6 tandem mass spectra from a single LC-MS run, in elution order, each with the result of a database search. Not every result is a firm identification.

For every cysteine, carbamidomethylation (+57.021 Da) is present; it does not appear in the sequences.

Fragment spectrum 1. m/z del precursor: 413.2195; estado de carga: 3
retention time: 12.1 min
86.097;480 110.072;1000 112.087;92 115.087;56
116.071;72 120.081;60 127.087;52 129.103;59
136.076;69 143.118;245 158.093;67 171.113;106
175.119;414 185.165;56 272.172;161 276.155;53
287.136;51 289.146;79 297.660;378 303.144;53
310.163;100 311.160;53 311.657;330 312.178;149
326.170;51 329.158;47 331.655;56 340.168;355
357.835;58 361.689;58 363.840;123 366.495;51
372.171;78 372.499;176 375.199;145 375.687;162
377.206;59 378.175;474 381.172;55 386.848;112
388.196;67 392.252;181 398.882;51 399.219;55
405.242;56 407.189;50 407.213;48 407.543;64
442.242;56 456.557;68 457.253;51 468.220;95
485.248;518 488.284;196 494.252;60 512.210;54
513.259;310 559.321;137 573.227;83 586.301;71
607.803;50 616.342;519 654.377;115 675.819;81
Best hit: (carb)-REVGHGALAER (0.85)
Precursor mass error: +3.5 ppm
Backbone bonds with an ion: 7 of 10
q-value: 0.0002
Protein match: Polyribonucleotide nucleotidyltransferase (pnp, A0A0S4KMU0)
Position in protein: 397-407
Observed mass: 1236.637 Da
Order taken from the database: R1-E2, V3-G4, A9-E10
Fragment annotation:
86.097;480(imm L/I) 110.072;1000(imm H) 112.087;92(imm R-NH3) 115.087;56(n/a)
116.071;72(n/a) 120.081;60(n/a) 127.087;52(n/a) 129.103;59(n/a)
136.076;69(n/a) 143.118;245(n/a) 158.093;67(y1-NH3) 171.113;106(n/a)
175.119;414(y1) 185.165;56(n/a) 272.172;161(n/a) 276.155;53(n/a)
287.136;51(y2-NH3) 289.146;79(n/a) 297.660;378(n/a) 303.144;53(b5-NH3²⁺)
310.163;100(n/a) 311.160;53(n/a) 311.657;330(b5²⁺) 312.178;149(n/a)
326.170;51(n/a) 329.158;47(b2) 331.655;56(b6-NH3²⁺) 340.168;355(b6²⁺)
357.835;58(n/a) 361.689;58(n/a) 363.840;123(n/a) 366.495;51(n/a)
372.171;78(n/a) 372.499;176(n/a) 375.199;145(y3) 375.687;162(b7²⁺)
377.206;59(y7²⁺) 378.175;474(n/a) 381.172;55(n/a) 386.848;112(n/a)
388.196;67(n/a) 392.252;181(n/a) 398.882;51(n/a) 399.219;55(n/a)
405.242;56(n/a) 407.189;50(n/a) 407.213;48(precursor-H2O³⁺) 407.543;64(precursor-NH3³⁺)
442.242;56(n/a) 456.557;68(n/a) 457.253;51(a4) 468.220;95(b4-NH3)
485.248;518(b4) 488.284;196(y4) 494.252;60(n/a) 512.210;54(n/a)
513.259;310(n/a) 559.321;137(y5) 573.227;83(n/a) 586.301;71(n/a)
607.803;50(n/a) 616.342;519(y6) 654.377;115(n/a) 675.819;81(n/a)

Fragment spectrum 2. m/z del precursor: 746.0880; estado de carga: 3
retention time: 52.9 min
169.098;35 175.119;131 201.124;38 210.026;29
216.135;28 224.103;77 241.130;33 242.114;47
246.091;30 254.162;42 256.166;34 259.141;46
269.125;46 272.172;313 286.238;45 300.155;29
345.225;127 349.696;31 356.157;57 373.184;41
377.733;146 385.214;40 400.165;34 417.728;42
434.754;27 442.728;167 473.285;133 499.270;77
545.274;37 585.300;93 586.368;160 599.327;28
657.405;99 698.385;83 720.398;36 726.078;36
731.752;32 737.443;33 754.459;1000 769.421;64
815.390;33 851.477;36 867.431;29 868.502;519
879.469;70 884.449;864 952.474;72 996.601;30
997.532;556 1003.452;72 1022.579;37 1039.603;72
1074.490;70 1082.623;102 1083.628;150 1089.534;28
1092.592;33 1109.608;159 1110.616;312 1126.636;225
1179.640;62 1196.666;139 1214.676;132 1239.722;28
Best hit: RPTTELADLISK(carb)NPALQGLR (0.90)
Precursor mass error: +3.9 ppm
Backbone bonds with an ion: 15 of 19
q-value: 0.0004
Protein match: Heme-binding protein (NITINOP_2709, A0A0S4KT87)
Position in protein: 113-132
Observed mass: 2235.242 Da
Order taken from the database: R1-P2, T3-E5, G18-L19
Fragment annotation:
169.098;35(internal PA) 175.119;131(y1) 201.124;38(internal IS) 210.026;29(n/a)
216.135;28(n/a) 224.103;77(n/a) 241.130;33(internal SK(carb)-H2O) 242.114;47(n/a)
246.091;30(n/a) 254.162;42(b2) 256.166;34(n/a) 259.141;46(internal SK(carb))
269.125;46(n/a) 272.172;313(n/a) 286.238;45(n/a) 300.155;29(internal PTT)
345.225;127(y3) 349.696;31(b6²⁺) 356.157;57(n/a) 373.184;41(internal SK(carb)N)
377.733;146(y7²⁺) 385.214;40(b7²⁺) 400.165;34(n/a) 417.728;42(n/a)
434.754;27(y8²⁺) 442.728;167(b8²⁺) 473.285;133(y4) 499.270;77(b9²⁺)
545.274;37(n/a) 585.300;93(b5) 586.368;160(y5) 599.327;28(b11²⁺)
657.405;99(y6) 698.385;83(b6) 720.398;36(n/a) 726.078;36(n/a)
731.752;32(n/a) 737.443;33(n/a) 754.459;1000(y7) 769.421;64(b7)
815.390;33(n/a) 851.477;36(y8-NH3) 867.431;29(b8-NH3) 868.502;519(y8)
879.469;70(n/a) 884.449;864(b8) 952.474;72(n/a) 996.601;30(n/a)
997.532;556(b9) 1003.452;72(n/a) 1022.579;37(y9-NH3) 1039.603;72(y9)
1074.490;70(n/a) 1082.623;102(a10) 1083.628;150(n/a) 1089.534;28(n/a)
1092.592;33(n/a) 1109.608;159(y10-NH3) 1110.616;312(b10) 1126.636;225(y10)
1179.640;62(b11-H2O) 1196.666;139(n/a) 1214.676;132(n/a) 1239.722;28(y11)

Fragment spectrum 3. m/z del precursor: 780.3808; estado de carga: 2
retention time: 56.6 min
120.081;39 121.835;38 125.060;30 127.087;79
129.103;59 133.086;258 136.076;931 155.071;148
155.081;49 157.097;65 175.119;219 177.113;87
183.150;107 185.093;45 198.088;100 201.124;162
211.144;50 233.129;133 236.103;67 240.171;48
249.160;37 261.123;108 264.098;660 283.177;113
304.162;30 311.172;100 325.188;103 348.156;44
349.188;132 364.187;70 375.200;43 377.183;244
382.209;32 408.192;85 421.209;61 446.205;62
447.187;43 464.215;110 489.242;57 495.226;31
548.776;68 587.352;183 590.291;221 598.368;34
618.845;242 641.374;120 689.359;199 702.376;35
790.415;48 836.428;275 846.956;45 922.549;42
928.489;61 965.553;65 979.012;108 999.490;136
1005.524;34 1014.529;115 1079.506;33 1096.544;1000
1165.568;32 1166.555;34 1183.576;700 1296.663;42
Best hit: (carb)-GYISPYFVTNAER (0.85)
Precursor mass error: +3.5 ppm
Backbone bonds with an ion: 11 of 12
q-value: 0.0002
Protein match: Chaperonin GroEL (groEL, A0A0S4KTZ1)
Position in protein: 197-209
Observed mass: 1558.747 Da
Order taken from the database: G1-Y2
Fragment annotation:
120.081;39(imm F) 121.835;38(n/a) 125.060;30(n/a) 127.087;79(n/a)
129.103;59(n/a) 133.086;258(n/a) 136.076;931(imm Y) 155.071;148(n/a)
155.081;49(n/a) 157.097;65(internal SP-CO) 175.119;219(y1) 177.113;87(n/a)
183.150;107(n/a) 185.093;45(internal SP) 198.088;100(n/a) 201.124;162(internal IS)
211.144;50(n/a) 233.129;133(internal PY-CO) 236.103;67(a2) 240.171;48(n/a)
249.160;37(n/a) 261.123;108(internal PY) 264.098;660(b2) 283.177;113(n/a)
304.162;30(y2) 311.172;100(n/a) 325.188;103(n/a) 348.156;44(internal SPY)
349.188;132(a3) 364.187;70(internal YIS) 375.200;43(y3) 377.183;244(b3)
382.209;32(n/a) 408.192;85(internal PYF) 421.209;61(n/a) 446.205;62(b4-H2O)
447.187;43(n/a) 464.215;110(b4) 489.242;57(y4) 495.226;31(internal SPYF)
548.776;68(y9²⁺) 587.352;183(n/a) 590.291;221(y5) 598.368;34(n/a)
618.845;242(n/a) 641.374;120(n/a) 689.359;199(y6) 702.376;35(n/a)
790.415;48(n/a) 836.428;275(y7) 846.956;45(n/a) 922.549;42(n/a)
928.489;61(n/a) 965.553;65(n/a) 979.012;108(n/a) 999.490;136(y8)
1005.524;34(n/a) 1014.529;115(n/a) 1079.506;33(n/a) 1096.544;1000(y9)
1165.568;32(y10-H2O) 1166.555;34(y10-NH3) 1183.576;700(y10) 1296.663;42(y11)

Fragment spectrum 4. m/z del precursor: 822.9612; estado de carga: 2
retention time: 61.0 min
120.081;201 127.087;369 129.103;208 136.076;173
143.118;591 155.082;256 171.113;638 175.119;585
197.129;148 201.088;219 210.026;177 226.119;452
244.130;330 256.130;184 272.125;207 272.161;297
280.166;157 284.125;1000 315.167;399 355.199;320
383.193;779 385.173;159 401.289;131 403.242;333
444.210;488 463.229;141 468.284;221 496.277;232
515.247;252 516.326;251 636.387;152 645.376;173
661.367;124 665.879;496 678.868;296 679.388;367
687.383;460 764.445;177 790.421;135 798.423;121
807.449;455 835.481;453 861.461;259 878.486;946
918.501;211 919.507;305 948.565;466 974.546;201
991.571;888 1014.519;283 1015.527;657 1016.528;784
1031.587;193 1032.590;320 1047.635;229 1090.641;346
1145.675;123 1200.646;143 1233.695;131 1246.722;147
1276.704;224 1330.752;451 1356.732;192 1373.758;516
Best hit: GITPGEVLAQYLGK(carb)R (0.90)
Precursor mass error: +5.1 ppm
Backbone bonds with an ion: 11 of 14
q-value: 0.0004
Protein match: Putative Pyruvate dehydrogenase E1 component, subunit alpha (NITINOP_0949, A0A0S4KU64)
Position in protein: 82-96
Observed mass: 1643.908 Da
Order taken from the database: G1-I2, G5-E6, G13-K14
Fragment annotation:
120.081;201(n/a) 127.087;369(n/a) 129.103;208(n/a) 136.076;173(imm Y)
143.118;591(a2) 155.082;256(n/a) 171.113;638(b2) 175.119;585(y1)
197.129;148(n/a) 201.088;219(n/a) 210.026;177(n/a) 226.119;452(n/a)
244.130;330(n/a) 256.130;184(internal TPG) 272.125;207(n/a) 272.161;297(b3)
280.166;157(n/a) 284.125;1000(internal PGE) 315.167;399(n/a) 355.199;320(n/a)
383.193;779(internal PGEV) 385.173;159(internal TPGE) 401.289;131(n/a) 403.242;333(y3)
444.210;488(n/a) 463.229;141(n/a) 468.284;221(n/a) 496.277;232(internal PGEVL)
515.247;252(n/a) 516.326;251(y4) 636.387;152(n/a) 645.376;173(n/a)
661.367;124(n/a) 665.879;496(n/a) 678.868;296(y12-NH3²⁺) 679.388;367(y5)
687.383;460(y12²⁺) 764.445;177(n/a) 790.421;135(y6-NH3) 798.423;121(n/a)
807.449;455(y6) 835.481;453(n/a) 861.461;259(y7-NH3) 878.486;946(y7)
918.501;211(n/a) 919.507;305(n/a) 948.565;466(n/a) 974.546;201(y8-NH3)
991.571;888(y8) 1014.519;283(n/a) 1015.527;657(n/a) 1016.528;784(n/a)
1031.587;193(n/a) 1032.590;320(n/a) 1047.635;229(n/a) 1090.641;346(y9)
1145.675;123(n/a) 1200.646;143(n/a) 1233.695;131(n/a) 1246.722;147(n/a)
1276.704;224(y11) 1330.752;451(n/a) 1356.732;192(y12-NH3) 1373.758;516(y12)

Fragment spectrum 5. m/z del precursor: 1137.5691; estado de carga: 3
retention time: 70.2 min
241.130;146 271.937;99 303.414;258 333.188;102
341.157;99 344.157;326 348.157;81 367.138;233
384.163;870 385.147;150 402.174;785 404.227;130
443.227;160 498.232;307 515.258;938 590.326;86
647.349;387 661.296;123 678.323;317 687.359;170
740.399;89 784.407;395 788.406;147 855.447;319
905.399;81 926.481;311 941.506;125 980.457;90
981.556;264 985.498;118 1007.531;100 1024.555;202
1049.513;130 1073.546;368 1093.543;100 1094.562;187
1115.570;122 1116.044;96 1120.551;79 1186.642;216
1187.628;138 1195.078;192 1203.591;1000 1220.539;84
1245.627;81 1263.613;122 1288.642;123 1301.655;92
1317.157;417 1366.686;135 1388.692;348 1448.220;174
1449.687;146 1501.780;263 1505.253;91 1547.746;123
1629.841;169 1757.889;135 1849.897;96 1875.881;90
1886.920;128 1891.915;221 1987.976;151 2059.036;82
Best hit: unidentified
Observed mass: 3409.685 Da

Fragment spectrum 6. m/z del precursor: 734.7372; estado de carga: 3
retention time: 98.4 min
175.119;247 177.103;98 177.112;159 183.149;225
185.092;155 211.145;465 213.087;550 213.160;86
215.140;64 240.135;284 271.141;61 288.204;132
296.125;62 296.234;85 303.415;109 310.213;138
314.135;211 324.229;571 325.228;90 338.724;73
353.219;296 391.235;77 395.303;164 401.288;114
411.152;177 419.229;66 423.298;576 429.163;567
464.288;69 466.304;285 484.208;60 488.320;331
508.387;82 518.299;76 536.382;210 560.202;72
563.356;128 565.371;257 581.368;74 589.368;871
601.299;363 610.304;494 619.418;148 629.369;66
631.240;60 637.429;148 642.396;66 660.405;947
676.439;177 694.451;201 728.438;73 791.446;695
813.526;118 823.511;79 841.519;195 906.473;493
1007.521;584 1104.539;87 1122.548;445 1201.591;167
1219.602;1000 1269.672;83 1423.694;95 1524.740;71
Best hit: (carb)-VPLIVLTGFPDTDMATSLLR (0.65)
Observed mass: 2201.190 Da
Fragment annotation:
175.119;247(y1) 177.103;98(n/a) 177.112;159(n/a) 183.149;225(internal PL-CO)
185.092;155(internal PD-CO) 211.145;465(internal PL) 213.087;550(internal PD) 213.160;86(internal IV)
215.140;64(internal LT) 240.135;284(b2) 271.141;61(n/a) 288.204;132(y2)
296.125;62(internal PDT-H2O) 296.234;85(n/a) 303.415;109(n/a) 310.213;138(n/a)
314.135;211(internal PDT) 324.229;571(internal PLI) 325.228;90(a3) 338.724;73(n/a)
353.219;296(b3) 391.235;77(n/a) 395.303;164(n/a) 401.288;114(y3)
411.152;177(n/a) 419.229;66(internal LTGF) 423.298;576(internal PLIV) 429.163;567(internal PDTD)
464.288;69(n/a) 466.304;285(b4) 484.208;60(n/a) 488.320;331(y4)
508.387;82(n/a) 518.299;76(n/a) 536.382;210(internal PLIVL) 560.202;72(internal PDTDM)
563.356;128(n/a) 565.371;257(b5) 581.368;74(n/a) 589.368;871(y5)
601.299;363(y11-H2O²⁺) 610.304;494(y11²⁺) 619.418;148(n/a) 629.369;66(n/a)
631.240;60(internal PDTDMA) 637.429;148(internal PLIVLT) 642.396;66(y6-H2O) 660.405;947(y6)
676.439;177(n/a) 694.451;201(n/a) 728.438;73(n/a) 791.446;695(y7)
813.526;118(n/a) 823.511;79(n/a) 841.519;195(n/a) 906.473;493(y8)
1007.521;584(y9) 1104.539;87(y10-H2O) 1122.548;445(y10) 1201.591;167(y11-H2O)
1219.602;1000(y11) 1269.672;83(n/a) 1423.694;95(y13) 1524.740;71(y14)

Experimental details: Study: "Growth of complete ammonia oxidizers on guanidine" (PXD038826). organism=Candidatus Nitrospira inopinata. Cells lysed in urea/thiourea, reduced with DTT, alkylated with iodoacetamide, trypsin digested, desalted on C18 ZipTips; nanoLC-MS on Q Exactive HF, Orbitrap MS 350-1550 m/z at 120,000 resolution. The peptides come from proteins digested with trypsin. Fragment spectra were generated by HCD and measured on Q Exactive HF.